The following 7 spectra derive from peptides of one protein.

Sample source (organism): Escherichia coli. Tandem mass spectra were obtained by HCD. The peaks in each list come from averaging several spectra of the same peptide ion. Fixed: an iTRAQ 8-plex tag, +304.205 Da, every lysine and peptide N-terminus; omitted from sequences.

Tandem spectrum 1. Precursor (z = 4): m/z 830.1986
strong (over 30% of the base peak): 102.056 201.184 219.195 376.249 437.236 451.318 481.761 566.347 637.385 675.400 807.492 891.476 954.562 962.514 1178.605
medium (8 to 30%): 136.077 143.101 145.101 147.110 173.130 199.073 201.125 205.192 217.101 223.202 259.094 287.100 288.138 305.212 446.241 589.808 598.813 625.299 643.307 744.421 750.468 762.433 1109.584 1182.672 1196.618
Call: AIADSEAFSIAGGGDTLAAIDLFGIADK
Confidence: 0.99
Marked peaks: imm. E at 102.056, SI-CO internal at 173.130, SI internal at 201.125, GGGD internal at 287.100, tag ion at 305.212, b1+ at 376.249, y1+ at 451.318, y2+ at 566.347, y3+ at 637.385, b4+ at 675.400, b5-H2O+ at 744.421, y4+ at 750.468, b5+ at 762.433, y5+ at 807.492, b6+ at 891.476, y6+ at 954.562, b7+ at 962.514, b8+ at 1109.584, y8+ at 1182.672, b9+ at 1196.618

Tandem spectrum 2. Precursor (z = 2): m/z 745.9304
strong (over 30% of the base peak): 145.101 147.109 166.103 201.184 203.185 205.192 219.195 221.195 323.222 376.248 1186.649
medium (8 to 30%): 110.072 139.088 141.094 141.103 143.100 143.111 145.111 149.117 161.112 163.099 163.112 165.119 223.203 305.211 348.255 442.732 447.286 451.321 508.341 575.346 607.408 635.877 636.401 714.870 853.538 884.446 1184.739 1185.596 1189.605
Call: AAQGHDVGK
Confidence: 0.99
Marked peaks: imm. H at 110.072, tag ion at 305.211, a1+ at 348.255, b1+ at 376.248, b6++ at 442.732, b2+ at 447.286, y1+ at 451.321, y2+ at 508.341, b3+ at 575.346, y3+ at 607.408, b6+ at 884.446

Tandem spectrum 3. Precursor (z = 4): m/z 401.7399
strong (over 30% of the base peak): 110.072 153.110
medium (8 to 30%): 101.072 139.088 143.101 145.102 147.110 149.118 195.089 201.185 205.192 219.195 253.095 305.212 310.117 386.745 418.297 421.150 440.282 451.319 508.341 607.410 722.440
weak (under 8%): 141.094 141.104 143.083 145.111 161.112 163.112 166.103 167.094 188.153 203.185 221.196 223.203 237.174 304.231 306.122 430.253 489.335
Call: IAAQGHDVGK
Confidence: 0.99
Marked peaks: imm. Q at 101.072, imm. H at 110.072, tag ion at 305.212, GHD internal at 310.117, b1+ at 418.297, y5++ at 430.253, y1+ at 451.319, b2+ at 489.335, y2+ at 508.341, y3+ at 607.410, y4+ at 722.440

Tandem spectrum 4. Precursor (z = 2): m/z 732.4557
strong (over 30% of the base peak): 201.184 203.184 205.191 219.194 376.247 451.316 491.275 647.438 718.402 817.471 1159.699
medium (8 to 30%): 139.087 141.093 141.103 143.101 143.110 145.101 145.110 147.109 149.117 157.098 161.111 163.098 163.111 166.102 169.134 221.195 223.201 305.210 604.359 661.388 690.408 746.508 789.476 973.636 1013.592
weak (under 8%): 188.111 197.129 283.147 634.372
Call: ADLNVPVK
Confidence: 0.99
Marked peaks: VP-CO internal at 169.134, VP internal at 197.129, tag ion at 305.210, b1+ at 376.247, y1+ at 451.316, b2+ at 491.275, b3+ at 604.359, y3+ at 647.438, a4+ at 690.408, b4+ at 718.402, y4+ at 746.508, a5+ at 789.476, b5+ at 817.471, y6+ at 973.636, b7+ at 1013.592

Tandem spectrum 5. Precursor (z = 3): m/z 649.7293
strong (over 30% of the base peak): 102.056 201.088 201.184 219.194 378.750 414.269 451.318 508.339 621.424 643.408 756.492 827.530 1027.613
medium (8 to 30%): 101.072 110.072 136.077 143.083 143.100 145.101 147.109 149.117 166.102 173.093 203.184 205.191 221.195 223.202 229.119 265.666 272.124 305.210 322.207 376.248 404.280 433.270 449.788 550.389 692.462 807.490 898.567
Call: AGPLLAAELDALGK
Confidence: 0.99
Marked peaks: imm. E at 102.056, AA internal at 143.083, AE-CO internal at 173.093, AE internal at 201.088, LD internal at 229.119, AAE internal at 272.124, tag ion at 305.210, b1+ at 376.248, b2+ at 433.270, y1+ at 451.318, y2+ at 508.339, y3+ at 621.424, b4+ at 643.408, y4+ at 692.462, b5+ at 756.492, y5+ at 807.490, b6+ at 827.530, b7+ at 898.567, b8+ at 1027.613

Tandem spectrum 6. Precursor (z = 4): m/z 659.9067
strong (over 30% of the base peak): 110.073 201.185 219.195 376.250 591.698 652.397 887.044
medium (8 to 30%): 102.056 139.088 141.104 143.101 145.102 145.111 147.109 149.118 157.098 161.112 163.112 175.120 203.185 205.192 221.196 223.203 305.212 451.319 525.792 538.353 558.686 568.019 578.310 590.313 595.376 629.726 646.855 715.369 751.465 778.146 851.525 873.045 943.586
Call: ALKEPARPMVAIVGGSK
Confidence: 0.99
Marked peaks: imm. E at 102.056, tag ion at 305.212, b1+ at 376.250, y1+ at 451.319, y2+ at 538.353, b10+++ at 568.019, b11+++ at 591.698, y3+ at 595.376, y4+ at 652.397, y5+ at 751.465, b10++ at 851.525, b11++ at 887.044, b12++ at 943.586

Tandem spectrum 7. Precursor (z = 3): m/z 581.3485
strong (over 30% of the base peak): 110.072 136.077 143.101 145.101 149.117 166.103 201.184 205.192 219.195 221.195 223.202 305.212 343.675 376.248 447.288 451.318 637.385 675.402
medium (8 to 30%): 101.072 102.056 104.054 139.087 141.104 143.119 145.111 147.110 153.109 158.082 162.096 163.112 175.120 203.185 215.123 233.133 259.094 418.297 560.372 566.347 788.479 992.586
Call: AAIDLFGIADK
Confidence: 0.99
Marked peaks: tag ion at 305.212, b1+ at 376.248, b2+ at 447.288, y1+ at 451.318, b3+ at 560.372, y2+ at 566.347, y3+ at 637.385, b4+ at 675.402, b5+ at 788.479, b7+ at 992.586

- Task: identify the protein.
  Phosphoglycerate kinase (pgk, P0A799).

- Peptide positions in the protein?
  ADLNVPVK (20-27), AGPLLAAELDALGK (163-176), ALKEPARPMVAIVGGSK (177-193), IAAQGHDVGK (222-231), AAQGHDVGK (223-231), AIADSEAFSIAGGGDTLAAIDLFGIADK (328-355), AAIDLFGIADK (345-355).

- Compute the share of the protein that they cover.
  20%, that is 77 of 387 residues.